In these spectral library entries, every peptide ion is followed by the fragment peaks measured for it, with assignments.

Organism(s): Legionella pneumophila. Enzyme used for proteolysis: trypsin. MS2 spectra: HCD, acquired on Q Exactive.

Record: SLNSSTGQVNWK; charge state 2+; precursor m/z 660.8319
[101.0715,4.7] imm. Q
[119.0818,2.6]
[129.0661,2.1]
[129.1025,4.1] y1-H2O
[130.0865,3.7] y1-NH3
[147.1129,9.9] y1
[156.0770,1.1]
[157.0609,4.5]
[159.0918,3.9] imm. W
[173.1286,100.0] a2
[174.0874,8.8] int NS-CO
[175.0868,1.8]
[184.0718,3.2] int NS-H2O
[186.0875,1.9] int GQ
[189.0872,1.6] int ST
[195.0766,2.1]
[200.1395,2.8] int LN-CO
[201.1235,36.3] b2
[202.0824,18.2] int NS
[202.1186,1.6]
[205.0822,1.7]
[212.1030,1.9]
[212.6391,8.2]
[212.6469,4.0]
[212.6525,3.8]
[212.6574,4.3]
[212.6620,2.8]
[214.1188,2.8] int VN
[215.1393,1.7]
[217.0819,1.9]
[219.0766,4.7]
[228.1344,4.5] int LN
[230.1136,55.0]
[232.1082,2.9]
[253.0933,2.8]
[263.1061,2.0]
[271.1035,3.5] int NSS-H2O
[273.1345,2.5] int NW-CO
[276.0978,11.1]
[284.1607,1.6]
[287.1350,2.3] int TGQ
[289.1141,1.0] int NSS
[297.1557,2.6] b3-H2O
[301.1296,2.2] int NW
[302.3647,9.8]
[312.1552,1.8]
[315.1662,9.2] b3
[325.1507,2.2]
[329.1820,16.9]
[333.1195,11.9]
[333.1921,14.8] y2
[339.1664,1.8]
[345.1405,3.7]
[351.1668,1.8]
[357.1765,5.4]
[368.1937,1.5]
[369.1773,1.0]
[372.1515,2.5]
[384.1877,2.7] b4-H2O
[386.2035,5.3] int TGQV
[402.1984,5.5] b4
[408.1879,2.4]
[425.2147,2.0]
[426.1983,2.1]
[428.2139,2.8]
[430.2084,5.6] y3-NH3
[432.1879,46.7]
[436.1825,1.6]
[444.2095,2.1]
[447.2352,22.6] y3
[453.2093,1.6]
[471.2207,2.2] b5-H2O
[537.2309,1.0]
[542.7623,2.5]
[546.3039,14.3] y4
[643.2837,2.2]
[644.2676,1.9]
[657.2855,1.7]
[674.3113,1.6]
[674.3619,4.1] y5
[686.3271,2.2]
[690.3137,5.2]
[714.3578,1.7] y6-NH3
[731.3841,25.6] y6
[814.4200,1.4] y7-H2O
[815.4058,1.0] y7-NH3
[832.4321,27.5] y7
[866.4169,2.7]
[876.3951,1.8]
[883.4435,2.2]
[901.4527,1.9] y8-H2O
[902.4402,2.4] y8-NH3
[919.4636,25.3] y8
[970.4759,2.1]
[988.4834,2.1]
[1006.4957,23.4] y9
[1016.4799,3.1]
[1102.5299,2.7] y10-H2O
[1103.5137,8.1] y10-NH3
[1120.5393,25.5] y10
Estimated confidence: firm

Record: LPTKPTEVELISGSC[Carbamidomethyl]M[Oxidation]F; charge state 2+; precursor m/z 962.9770
[105.0016,3.6]
[118.9826,3.5]
[120.0809,7.3] imm. F
[122.0778,3.5]
[129.1023,15.5]
[134.4064,3.6]
[136.0758,5.5]
[145.6866,3.8]
[151.5950,4.1]
[153.4194,4.0]
[177.6613,3.8]
[189.0993,3.6]
[201.1227,4.2]
[211.1437,6.6] b2
[229.1180,4.7]
[229.1546,5.1]
[235.1071,3.9]
[238.3000,3.4]
[241.4010,4.0]
[302.3641,100.0]
[308.0734,5.7]
[308.8685,3.9]
[313.1219,34.1] y2
[327.2022,6.1] int PTK
[435.7971,3.8]
[440.2864,6.0] b4
[473.1521,19.0] y3
[479.2137,4.7]
[539.1576,5.4]
[543.6354,4.1]
[557.7284,3.7]
[560.1849,7.3] y4
[694.3966,5.0]
[704.2386,33.9] y6
[706.5335,5.3]
[706.5630,5.4]
[739.4687,4.3]
[812.1284,4.0]
[817.3230,7.4] y7
[851.2404,4.5]
[861.0600,4.4]
[905.5189,3.8]
[995.5388,7.7] b9
[1108.6238,19.0] b10
[1221.7068,23.4] b11
[1354.9342,4.7]
[1534.3197,4.3]
[1821.3611,4.9]
[1845.7238,4.5]
[1881.1392,4.8]
Estimated confidence: firm

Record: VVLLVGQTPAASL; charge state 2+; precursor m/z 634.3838
[101.0602,7.4]
[101.0714,6.8] imm. Q
[109.0652,6.2]
[110.0717,10.5]
[111.0445,4.4]
[111.0807,7.8]
[113.0601,17.1]
[115.0757,9.8]
[120.0811,28.7]
[123.0807,17.6]
[127.0755,7.6]
[129.1025,8.3]
[131.0817,4.8] int AS-CO
[132.1021,55.4] y1
[133.0861,9.6]
[136.0758,13.9]
[139.0754,8.2]
[141.1023,5.6] int PA-CO
[143.1179,5.0]
[153.0912,7.3]
[155.0704,4.8]
[157.0861,9.9]
[159.0766,15.8] int AS
[159.0918,5.9]
[165.0546,5.7]
[166.0864,18.8]
[169.0860,14.4]
[169.0972,17.2] int PA
[171.1129,6.0]
[171.1492,46.4] a2
[173.1286,25.7]
[182.0813,11.3]
[185.0922,6.3]
[185.1650,8.2] int VL-CO
[186.0874,5.9] int GQ
[187.1442,5.2]
[188.0708,4.4]
[197.1286,5.1]
[199.1442,73.6] b2
[199.1806,17.5] int LL-CO
[201.1235,25.7] y2-H2O
[211.1442,4.7]
[212.1032,5.3] int QT-H2O
[213.1121,12.5]
[213.1600,11.2] int VL
[215.1391,9.7]
[219.1340,100.0] y2
[227.1755,24.1] int LL
[228.1344,4.9]
[229.1180,11.0]
[229.1548,5.1]
[230.1138,5.1] int QT
[240.0980,5.7]
[240.1342,23.3] int PAA
[242.1498,5.0]
[253.1435,5.6]
[267.2065,9.6]
[270.1447,8.6] int TPA
[272.1603,6.3] y3-H2O
[277.1184,6.0]
[285.1560,5.6] int VGQ
[287.1352,8.0] int GQT
[290.1709,8.1] y3
[298.2127,7.4]
[302.3592,33.1]
[302.3702,13.7]
[309.1561,7.5] int QTP-H2O
[312.2281,80.0] b3
[326.2438,22.2] int VLL
[327.1662,12.7] int QTP
[341.1822,10.6] int TPAA
[380.2908,4.6]
[386.2036,5.3] int VGQT
[397.3173,16.1] a4
[411.2965,12.9]
[425.3121,61.6] b4
[428.2142,4.9]
[440.2504,17.3] y5-H2O
[458.2611,52.8] y5
[496.3860,4.9] a5
[499.2875,5.2]
[508.2518,13.4]
[511.3238,5.1]
[524.3810,17.9] b5
[526.2626,6.3]
[541.2990,5.9] y6-H2O
[559.3093,19.3] y6
[595.2842,7.6]
[612.3723,6.2]
[613.2946,5.1]
[664.4391,5.7]
[709.4609,8.5] b7
[711.4399,5.3]
[726.3787,7.3] y8-H2O
[780.4619,4.8]
[792.4983,11.2] b8-H2O
[810.5076,17.8] b8
[825.4451,5.2] y9-H2O
[939.4800,4.5]
[978.6013,5.6] b10
Estimated confidence: firm